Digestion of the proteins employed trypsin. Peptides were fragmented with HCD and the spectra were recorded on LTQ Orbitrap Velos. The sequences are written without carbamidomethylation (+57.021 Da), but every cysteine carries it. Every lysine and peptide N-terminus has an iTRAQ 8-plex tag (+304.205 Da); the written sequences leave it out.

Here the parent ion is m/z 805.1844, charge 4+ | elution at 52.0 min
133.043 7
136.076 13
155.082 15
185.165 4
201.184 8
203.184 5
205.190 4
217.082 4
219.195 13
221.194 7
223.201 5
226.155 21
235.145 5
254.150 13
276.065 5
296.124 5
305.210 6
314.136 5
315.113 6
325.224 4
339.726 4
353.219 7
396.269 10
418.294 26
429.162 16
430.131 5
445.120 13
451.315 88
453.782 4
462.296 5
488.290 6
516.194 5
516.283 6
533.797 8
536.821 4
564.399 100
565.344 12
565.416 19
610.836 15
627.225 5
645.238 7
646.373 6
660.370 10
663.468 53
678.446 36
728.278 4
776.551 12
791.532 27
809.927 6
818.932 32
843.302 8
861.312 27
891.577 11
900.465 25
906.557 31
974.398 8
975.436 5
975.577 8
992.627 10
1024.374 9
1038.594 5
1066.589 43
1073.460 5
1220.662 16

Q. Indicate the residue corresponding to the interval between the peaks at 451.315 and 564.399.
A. The gap amounts to 113.084; the matching residue is leucine or isoleucine (L/I) at residue mass 113.084.

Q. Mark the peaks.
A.
  133.04 imm. C(cam)
  136.08 imm. Y
  155.08 int PG
  217.08 int SE
  254.15 int PGV
  276.07 int DC
  296.12 int PSE-H2O
  305.21 tag ion
  314.14 int PSE
  315.11 int CPG
  353.22 int PGVV
  418.29 b1
  429.16 int PSED
  430.13 int DCPG
  451.32 y1
  516.19 int PSEDS
  516.28 int PGVVY
  564.40 y2
  645.24 int PSEDSE
  663.47 y3
  678.45 b3
  776.55 y4
  791.53 b4
  809.93 y12-H2O^2
  818.93 y12^2
  891.58 y5
  900.47 y13^2
  906.56 b5
  992.63 y6
  1038.59 a6
  1066.59 b6
  1220.66 b8

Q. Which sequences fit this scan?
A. IFLIDCPGVVYPSEDSETDIVLK [confident, 99%]